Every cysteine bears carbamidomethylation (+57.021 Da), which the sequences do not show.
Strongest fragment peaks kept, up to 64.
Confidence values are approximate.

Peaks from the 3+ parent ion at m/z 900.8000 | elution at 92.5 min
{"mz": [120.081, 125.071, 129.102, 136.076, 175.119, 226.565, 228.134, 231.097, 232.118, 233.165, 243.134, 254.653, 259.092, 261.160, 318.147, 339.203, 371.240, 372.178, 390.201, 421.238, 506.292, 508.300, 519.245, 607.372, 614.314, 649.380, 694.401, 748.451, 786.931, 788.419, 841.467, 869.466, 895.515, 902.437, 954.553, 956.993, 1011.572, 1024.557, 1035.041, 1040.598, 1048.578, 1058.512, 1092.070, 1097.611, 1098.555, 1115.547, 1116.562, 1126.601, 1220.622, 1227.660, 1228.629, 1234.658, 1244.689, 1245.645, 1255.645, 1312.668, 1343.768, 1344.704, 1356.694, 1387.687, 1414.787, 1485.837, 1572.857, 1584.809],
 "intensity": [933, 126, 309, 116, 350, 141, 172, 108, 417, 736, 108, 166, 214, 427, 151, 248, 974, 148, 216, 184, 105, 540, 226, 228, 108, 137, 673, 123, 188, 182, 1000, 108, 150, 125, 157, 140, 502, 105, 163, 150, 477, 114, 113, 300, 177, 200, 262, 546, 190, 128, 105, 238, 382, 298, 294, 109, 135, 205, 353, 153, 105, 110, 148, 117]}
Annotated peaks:
y7: 841.467
y3: 371.240
immonium F: 120.081
a2: 233.165
y6: 694.401
y10: 1126.601
y4: 508.300
y9: 1011.572
b2: 261.160
y12: 1356.694
y1: 175.119
b11: 1245.645
y11: 1255.645
y5: 607.372
b4: 519.245
b3: 390.201
int EE: 259.092
b12: 1344.704
y22 2+: 1220.622
y7 2+: 421.238
b7: 788.419
y4 2+: 254.653
y19 2+: 1035.041
y8: 954.553
int LEE: 372.178
y17 2+: 956.993
y14: 1584.809
b5-H2O: 614.314
int TE: 231.097
int LE: 243.134
y9 2+: 506.292
Putative peptide: FLEELGVKAEEVTEDGLFSVHPVR
Probability correct: 0.99
Molecular formula: C122H190N30O39
Precursor error: -0.9 ppm
Matched intensity: 64%
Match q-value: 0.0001
Protein's organism: Fervidobacterium pennivorans
Measured neutral mass: 2699.378 Da
Residues the ladder does not order: F1-L2, G6-V7, K8-E10, P22-V23

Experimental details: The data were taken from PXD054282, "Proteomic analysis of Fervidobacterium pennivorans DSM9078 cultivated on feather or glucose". The sample was obtained from Fervidobacterium pennivorans DSM 9078. Conditions of this sample: strain: DSM 9078; genome: CP003260. The peptides result from digestion with trypsin. Spectra from Orbitrap Exploris 480.